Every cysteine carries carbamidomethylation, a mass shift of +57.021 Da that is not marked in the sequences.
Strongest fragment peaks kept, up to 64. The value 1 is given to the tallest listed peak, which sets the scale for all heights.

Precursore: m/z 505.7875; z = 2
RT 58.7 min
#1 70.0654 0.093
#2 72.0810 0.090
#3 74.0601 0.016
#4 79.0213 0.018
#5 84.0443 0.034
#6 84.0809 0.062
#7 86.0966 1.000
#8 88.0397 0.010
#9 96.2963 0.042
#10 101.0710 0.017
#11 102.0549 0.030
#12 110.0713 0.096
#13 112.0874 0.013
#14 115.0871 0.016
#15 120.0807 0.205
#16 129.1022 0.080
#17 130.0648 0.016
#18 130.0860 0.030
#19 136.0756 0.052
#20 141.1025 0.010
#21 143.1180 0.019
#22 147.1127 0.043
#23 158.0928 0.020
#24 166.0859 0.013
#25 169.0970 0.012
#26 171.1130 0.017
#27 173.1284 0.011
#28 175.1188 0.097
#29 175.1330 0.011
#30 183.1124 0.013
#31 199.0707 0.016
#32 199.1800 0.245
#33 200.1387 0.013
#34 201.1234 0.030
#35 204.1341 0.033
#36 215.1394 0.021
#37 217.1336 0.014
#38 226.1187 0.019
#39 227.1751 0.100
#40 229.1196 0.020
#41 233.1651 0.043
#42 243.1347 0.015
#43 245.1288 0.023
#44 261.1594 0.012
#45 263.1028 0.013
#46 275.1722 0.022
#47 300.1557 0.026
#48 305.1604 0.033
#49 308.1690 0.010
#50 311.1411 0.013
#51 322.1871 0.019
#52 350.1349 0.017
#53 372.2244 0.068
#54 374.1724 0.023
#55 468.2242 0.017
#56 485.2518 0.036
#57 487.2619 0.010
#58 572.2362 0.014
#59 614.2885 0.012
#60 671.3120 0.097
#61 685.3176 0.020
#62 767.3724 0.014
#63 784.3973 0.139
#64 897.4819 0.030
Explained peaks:
175.1188 y1
322.1871 y2
485.2518 y3
614.2885 y4
671.3120 y5
784.3973 y6
897.4819 y7
227.1751 b2
158.0928 y1-NH3
305.1604 y2-NH3
468.2242 y3-NH3
767.3724 y6-NH3
199.1800 a2
143.1180 internal-LG-CO
171.1130 internal-LG
300.1557 internal-LGE
311.1411 internal-YF
350.1349 internal-GEY
84.0443 imm E-H2O
86.0966 imm L/I
102.0549 imm E
112.0874 imm R-NH3
120.0807 imm F
136.0756 imm Y
Sequence: ILLGEYFR
ID confidence: 99%
Modifications: none
Chemical formula: C49H75N11O12
Precursor error: +0.8 ppm
Explained intensity: 67%
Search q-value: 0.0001
Observed mass: 1009.560 Da

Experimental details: organism=Escherichia coli. Proteolysis was carried out with trypsin. The spectra come from Q Exactive, and fragmentation was by HCD.